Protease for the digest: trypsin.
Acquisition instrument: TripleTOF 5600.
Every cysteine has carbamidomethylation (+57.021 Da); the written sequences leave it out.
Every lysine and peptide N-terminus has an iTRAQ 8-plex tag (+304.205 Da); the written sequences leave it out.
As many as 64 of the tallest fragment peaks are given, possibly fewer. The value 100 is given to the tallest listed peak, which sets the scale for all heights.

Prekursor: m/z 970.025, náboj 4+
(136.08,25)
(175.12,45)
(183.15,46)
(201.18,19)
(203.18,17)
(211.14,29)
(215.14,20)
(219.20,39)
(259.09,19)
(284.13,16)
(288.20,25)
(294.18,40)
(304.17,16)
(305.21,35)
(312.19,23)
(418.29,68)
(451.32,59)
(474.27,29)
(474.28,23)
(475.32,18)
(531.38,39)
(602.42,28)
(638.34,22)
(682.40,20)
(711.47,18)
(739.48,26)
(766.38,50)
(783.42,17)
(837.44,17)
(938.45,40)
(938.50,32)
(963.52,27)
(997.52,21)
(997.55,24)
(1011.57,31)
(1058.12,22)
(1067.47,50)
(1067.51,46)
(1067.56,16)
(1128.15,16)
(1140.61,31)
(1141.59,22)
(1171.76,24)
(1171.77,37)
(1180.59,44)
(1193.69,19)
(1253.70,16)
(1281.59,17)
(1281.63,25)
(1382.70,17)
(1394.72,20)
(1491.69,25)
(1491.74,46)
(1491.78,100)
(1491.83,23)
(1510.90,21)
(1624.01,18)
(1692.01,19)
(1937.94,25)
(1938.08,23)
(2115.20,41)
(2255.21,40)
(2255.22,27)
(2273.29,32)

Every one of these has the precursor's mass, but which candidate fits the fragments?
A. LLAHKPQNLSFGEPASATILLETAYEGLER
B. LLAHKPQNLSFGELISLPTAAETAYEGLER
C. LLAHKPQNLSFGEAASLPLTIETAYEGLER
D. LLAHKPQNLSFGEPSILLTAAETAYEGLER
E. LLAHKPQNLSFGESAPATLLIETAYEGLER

C: LLAHKPQNLSFGEAASLPLTIETAYEGLER. How many b and y ions does each candidate match? 14 for A, 13 for B, 21 for C, 13 for D and 14 for E.

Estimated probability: 99%
Peak labels: 175.12 is y1; 304.17 is y2; 474.27 is y4; 766.38 is y6; 938.45 is y8; 1067.51 is y9; 1180.59 is y10; 1281.63 is y11; 1394.72 is y12; 1491.78 is y13; 418.29 is b1; 531.38 is b2; 602.42 is b3; 739.48 is b4; 1171.77 is b5; 1510.90 is b8; 1624.01 is b9; 2115.20 is b14; 1058.12 is b14²⁺; 2273.29 is b16; 1193.69 is b17²⁺; 837.44 is y15-H2O²⁺; 2255.22 is b16-H2O; 1128.15 is b16-H2O²⁺; 183.15 is internal LP-CO; 211.14 is internal LP; 215.14 is internal LT; 294.18 is internal PLT-H2O; 312.19 is internal PLT; 136.08 is imm. Y; 305.21 is whole tag